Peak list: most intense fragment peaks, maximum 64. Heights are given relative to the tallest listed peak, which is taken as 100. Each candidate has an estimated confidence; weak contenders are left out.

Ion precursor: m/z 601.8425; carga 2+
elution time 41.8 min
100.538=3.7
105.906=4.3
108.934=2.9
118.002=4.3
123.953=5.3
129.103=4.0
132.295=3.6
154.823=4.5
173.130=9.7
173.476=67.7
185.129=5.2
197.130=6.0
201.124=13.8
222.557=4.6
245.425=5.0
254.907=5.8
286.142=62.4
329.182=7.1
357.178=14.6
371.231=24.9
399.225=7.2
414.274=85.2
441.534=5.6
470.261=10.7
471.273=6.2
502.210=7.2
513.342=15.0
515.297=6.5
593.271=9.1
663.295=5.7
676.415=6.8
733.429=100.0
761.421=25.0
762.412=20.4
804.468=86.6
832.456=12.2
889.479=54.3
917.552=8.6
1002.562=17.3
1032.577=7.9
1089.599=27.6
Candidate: LGDLAGYVPVAK
How sure: 0.99
Close rivals: none
Mods: none | Formula: C56H91N13O16 | Calculated monoisotopic mass: 1201.6707 Da | Precursor mass error: -0.2 ppm | Intensity explained: 62% | Cleavages seen: 8 of 11 | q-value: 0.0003 | Organism: Schizosaccharomyces japonicus | Precursor neutral mass: 1201.670 Da
Peak labels:
100.538=3.7 "none"
105.906=4.3 "none"
108.934=2.9 "none"
118.002=4.3 "none"
123.953=5.3 "none"
129.103=4.0 "y1-H2O"
132.295=3.6 "none"
154.823=4.5 "none"
173.130=9.7 "none"
173.476=67.7 "none"
185.129=5.2 "LA internal"
197.130=6.0 "VP internal"
201.124=13.8 "y2-NH3"
222.557=4.6 "none"
245.425=5.0 "none"
254.907=5.8 "none"
286.142=62.4 "b3"
329.182=7.1 "none"
357.178=14.6 "GDLA internal"
371.231=24.9 "a4"
399.225=7.2 "b4"
414.274=85.2 "y4"
441.534=5.6 "none"
470.261=10.7 "b5"
471.273=6.2 "none"
502.210=7.2 "none"
513.342=15.0 "y5"
515.297=6.5 "none"
593.271=9.1 "none"
663.295=5.7 "none"
676.415=6.8 "y6"
733.429=100.0 "y7"
761.421=25.0 "none"
762.412=20.4 "none"
804.468=86.6 "y8"
832.456=12.2 "none"
889.479=54.3 "none"
917.552=8.6 "y9"
1002.562=17.3 "none"
1032.577=7.9 "y10"
1089.599=27.6 "y11"

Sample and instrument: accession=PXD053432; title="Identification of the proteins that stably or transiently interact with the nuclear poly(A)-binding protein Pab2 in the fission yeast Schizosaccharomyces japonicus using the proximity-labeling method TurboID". The sample derives from Schizosaccharomyces japonicus. The sample: material: vegetative cells; genotype: Pab2-TurboID fusion; treatment: bait: Pab2-TurboID proximity labeling; extract: streptavidin enrichment of biotinylated proteins. enzyme=trypsin. MS/MS on Orbitrap Fusion, fragmentation by HCD.